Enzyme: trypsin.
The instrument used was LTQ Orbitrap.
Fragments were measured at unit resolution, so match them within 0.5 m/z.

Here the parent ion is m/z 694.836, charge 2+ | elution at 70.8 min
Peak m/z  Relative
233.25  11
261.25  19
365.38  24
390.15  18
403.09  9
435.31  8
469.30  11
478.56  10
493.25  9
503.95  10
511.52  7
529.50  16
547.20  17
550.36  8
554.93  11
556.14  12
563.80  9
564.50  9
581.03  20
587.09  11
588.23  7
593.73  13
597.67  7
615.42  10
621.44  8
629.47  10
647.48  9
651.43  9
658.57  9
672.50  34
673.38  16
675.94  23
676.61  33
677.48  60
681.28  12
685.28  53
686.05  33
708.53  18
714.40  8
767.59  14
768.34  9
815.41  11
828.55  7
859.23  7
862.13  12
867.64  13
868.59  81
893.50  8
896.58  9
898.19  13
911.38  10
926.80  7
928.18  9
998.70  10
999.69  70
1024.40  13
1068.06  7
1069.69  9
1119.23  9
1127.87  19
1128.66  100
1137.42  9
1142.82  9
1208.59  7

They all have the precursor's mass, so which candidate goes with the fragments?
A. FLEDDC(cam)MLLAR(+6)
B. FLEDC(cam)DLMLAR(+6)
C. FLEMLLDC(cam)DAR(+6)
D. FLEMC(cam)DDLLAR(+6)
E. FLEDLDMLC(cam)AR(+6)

D fits best. The b and y ion matches total 12 for A, 11 for B, 10 for C, 16 for D and 8 for E.

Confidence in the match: 99%
Labelled peaks: y9 at 1128.66, y7 at 868.59, y8 at 999.69, y3 at 365.38, b2 at 261.25, y6 at 708.53, b8 at 1024.40, b5 at 681.28, a2 at 233.25, b7 at 911.38, y4 at 478.56, y10++ at 621.44, b7-H2O at 893.50, b10 at 1208.59